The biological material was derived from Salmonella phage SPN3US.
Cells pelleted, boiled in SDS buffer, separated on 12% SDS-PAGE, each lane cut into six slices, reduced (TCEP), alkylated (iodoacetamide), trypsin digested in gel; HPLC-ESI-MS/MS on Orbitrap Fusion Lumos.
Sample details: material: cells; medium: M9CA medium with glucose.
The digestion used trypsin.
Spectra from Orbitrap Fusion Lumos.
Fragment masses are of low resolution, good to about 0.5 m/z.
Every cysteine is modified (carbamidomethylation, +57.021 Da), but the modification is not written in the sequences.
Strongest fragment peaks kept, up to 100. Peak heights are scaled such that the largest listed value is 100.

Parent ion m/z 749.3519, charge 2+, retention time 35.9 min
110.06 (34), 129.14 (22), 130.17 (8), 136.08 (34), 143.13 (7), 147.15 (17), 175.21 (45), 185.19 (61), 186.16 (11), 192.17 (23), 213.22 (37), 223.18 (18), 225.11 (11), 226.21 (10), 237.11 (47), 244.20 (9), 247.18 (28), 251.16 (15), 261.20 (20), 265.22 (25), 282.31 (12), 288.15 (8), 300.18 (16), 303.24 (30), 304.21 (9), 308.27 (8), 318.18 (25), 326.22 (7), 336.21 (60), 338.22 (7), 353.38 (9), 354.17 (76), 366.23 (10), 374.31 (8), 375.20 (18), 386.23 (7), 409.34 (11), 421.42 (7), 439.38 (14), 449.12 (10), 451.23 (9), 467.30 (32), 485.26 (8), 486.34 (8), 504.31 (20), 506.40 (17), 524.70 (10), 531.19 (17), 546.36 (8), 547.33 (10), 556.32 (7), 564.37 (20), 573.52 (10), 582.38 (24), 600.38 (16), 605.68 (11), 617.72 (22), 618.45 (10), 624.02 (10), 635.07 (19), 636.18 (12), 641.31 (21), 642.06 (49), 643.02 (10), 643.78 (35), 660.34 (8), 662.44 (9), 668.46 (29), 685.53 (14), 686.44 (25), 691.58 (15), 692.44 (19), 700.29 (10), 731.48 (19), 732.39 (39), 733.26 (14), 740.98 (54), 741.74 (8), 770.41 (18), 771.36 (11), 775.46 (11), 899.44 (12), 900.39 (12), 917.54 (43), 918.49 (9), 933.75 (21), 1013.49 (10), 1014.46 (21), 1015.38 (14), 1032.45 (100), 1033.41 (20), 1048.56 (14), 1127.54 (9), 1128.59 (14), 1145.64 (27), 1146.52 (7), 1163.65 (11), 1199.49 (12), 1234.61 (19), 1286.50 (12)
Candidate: VLSANNEEHEAER
Estimated confidence: confident, 99%
Not ruled out: none found
Modified residues: none | Elemental formula: C60H96N20O25 | Monoisotopic mass: 1496.6855 Da | Precursor error: +2.5 ppm | Intensity explained: 21% | Bond coverage: 10 of 12 | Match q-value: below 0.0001 | Precursor neutral mass: 1496.689 Da
Interpreted peaks: 110.06 imm(H); 175.21 y1+; 185.19 a2+; 213.22 b2+; 282.31 b3-H2O+; 300.18 b3+; 375.20 y3+; 467.30 b5-H2O+; 485.26 b5+; 486.34 y4-H2O+; 504.31 y4+; 564.37 y9++; 582.38 b6-NH3+; 641.31 y5+; 770.41 y6+; 771.36 y6+ M+1; 899.44 y7+; 1013.49 y8+; 1127.54 y9+